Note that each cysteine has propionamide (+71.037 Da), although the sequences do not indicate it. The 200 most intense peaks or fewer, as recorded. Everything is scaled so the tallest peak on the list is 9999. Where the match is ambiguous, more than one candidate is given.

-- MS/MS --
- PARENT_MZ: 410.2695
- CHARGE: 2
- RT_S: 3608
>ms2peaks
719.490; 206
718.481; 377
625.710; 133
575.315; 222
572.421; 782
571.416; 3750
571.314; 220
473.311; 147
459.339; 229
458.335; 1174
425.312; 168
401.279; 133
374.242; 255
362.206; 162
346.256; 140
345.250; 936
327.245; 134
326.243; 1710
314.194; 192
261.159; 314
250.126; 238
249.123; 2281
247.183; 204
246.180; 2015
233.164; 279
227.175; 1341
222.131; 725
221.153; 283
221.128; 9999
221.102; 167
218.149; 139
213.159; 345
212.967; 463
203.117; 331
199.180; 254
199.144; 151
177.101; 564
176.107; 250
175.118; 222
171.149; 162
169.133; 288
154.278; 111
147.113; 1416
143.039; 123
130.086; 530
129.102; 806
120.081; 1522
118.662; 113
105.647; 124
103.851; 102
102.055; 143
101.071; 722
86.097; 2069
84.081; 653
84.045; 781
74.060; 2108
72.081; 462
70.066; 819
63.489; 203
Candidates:
- TFLLVVK: 0.99
Mods: none | Molecular formula: C41H70N8O9 | Calculated monoisotopic mass: 818.5266 Da | Error: -2.6 ppm | Explained intensity: 85% | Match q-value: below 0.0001 | Protein: Cadherin-related family member 5 (CDHR5, A7E2Z4) | Residues: 313-319 | Species: Bos taurus | Order taken from the database: none
Peak assignments:
- y1, 147.11
- y2, 246.18
- y3, 345.25
- y4, 458.34
- y5, 571.42
- y6, 718.48
- b2, 249.12
- b3, 362.21
- y1-H2O, 129.10
- y1-NH3, 130.09
- y4-NH3 2+, 221.15
- a1, 74.06
- a2, 221.13
- int(VV-CO), 171.15
- int(VV), 199.14
- int(LL-CO), 199.18
- int(LV), 213.16
- int(LL), 227.18
- int(FL-CO), 233.16
- int(FL), 261.16
- int(LLV), 326.24
- int(FLL), 374.24
- int(LLVV), 425.31
- int(FLLV), 473.31
- imm(V), 72.08
- imm(K-NH3), 84.08
- imm(L/I), 86.10
- imm(F), 120.08
- a2 isotope, 222.13
- y2 isotope, 247.18
- b2 isotope, 250.13
- int(LLV) isotope, 327.25
- y3 isotope, 346.26
- y4 isotope, 459.34
- y5 isotope, 572.42
- y6 isotope, 719.49

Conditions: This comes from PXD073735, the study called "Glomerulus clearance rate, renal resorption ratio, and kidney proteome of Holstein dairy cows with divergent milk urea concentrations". Taxon: Bos taurus. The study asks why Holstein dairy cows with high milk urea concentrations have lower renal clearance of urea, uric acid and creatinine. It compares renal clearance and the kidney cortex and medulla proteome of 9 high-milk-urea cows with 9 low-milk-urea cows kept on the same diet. The sample: strain: German Holstein; material: kidney cortex and medulla; medium: total mixed ration, 15% crude protein. Protease for the digest: trypsin. The instrument used was Q Exactive HF.